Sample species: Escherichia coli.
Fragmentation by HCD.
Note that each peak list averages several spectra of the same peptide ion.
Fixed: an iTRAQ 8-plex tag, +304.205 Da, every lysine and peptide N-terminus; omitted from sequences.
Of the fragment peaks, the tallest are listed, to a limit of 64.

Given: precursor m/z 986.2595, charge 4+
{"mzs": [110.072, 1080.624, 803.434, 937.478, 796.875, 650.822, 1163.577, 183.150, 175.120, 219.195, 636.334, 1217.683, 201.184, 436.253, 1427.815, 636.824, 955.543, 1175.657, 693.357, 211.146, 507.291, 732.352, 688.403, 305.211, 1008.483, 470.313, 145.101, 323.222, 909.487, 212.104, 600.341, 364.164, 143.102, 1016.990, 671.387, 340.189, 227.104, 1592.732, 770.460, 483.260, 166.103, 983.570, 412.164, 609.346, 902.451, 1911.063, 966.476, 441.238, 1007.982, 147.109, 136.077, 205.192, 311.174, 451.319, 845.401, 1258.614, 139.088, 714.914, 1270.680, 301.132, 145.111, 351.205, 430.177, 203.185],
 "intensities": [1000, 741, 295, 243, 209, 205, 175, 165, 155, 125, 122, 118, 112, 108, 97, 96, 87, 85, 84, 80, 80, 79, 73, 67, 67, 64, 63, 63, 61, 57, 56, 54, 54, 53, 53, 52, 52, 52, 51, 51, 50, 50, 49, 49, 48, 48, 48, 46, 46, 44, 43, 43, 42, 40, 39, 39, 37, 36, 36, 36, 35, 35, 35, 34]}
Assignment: MAEGPFPEHYEPIETPLGTNPLHPNVVSNPVVR - 99%
PTMs: only the fixed ones
Monoisotopic mass: 3941.0089 Da
Intensity explained: 78%
Bond coverage: 20 of 32
Order not shown by the fragments: P5-F6, P7-E8, I13-E14, P16-N20, P21-L22, N25-V26, S28-N29, P30-V32
Marked peaks:
imm(H)	110.072
imm(Y)	136.077
y1+	175.120
int(PI-CO)	183.150
int(PI)	211.146
int(NP)	212.104
int(PE)	227.104
int(HY)	301.132
intact tag	305.211
int(PNV)	311.174
int(EPI)	340.189
int(PEH)	364.164
int(EHY-H2O)	412.164
int(EHY)	430.177
b1+	436.253
int(PIET)	441.238
y4+	470.313
int(PLGTN)	483.260
b2+	507.291
y11-H2O++	600.341
y11++	609.346
b3+	636.334
b9++	650.822
y6+	671.387
b4+	693.357
b10++	732.352
y7+	770.460
b11++	796.875
b12++	845.401
a6+	909.487
b6+	937.478
y18++	955.543
b14++	966.476
y9+	983.570
b15-H2O++	1007.982
b15-H2O++ isotope	1008.483
b15++	1016.990
y10+	1080.624
b8+	1163.577
y22++	1175.657
y11+	1217.683
y13+	1427.815
b11+	1592.732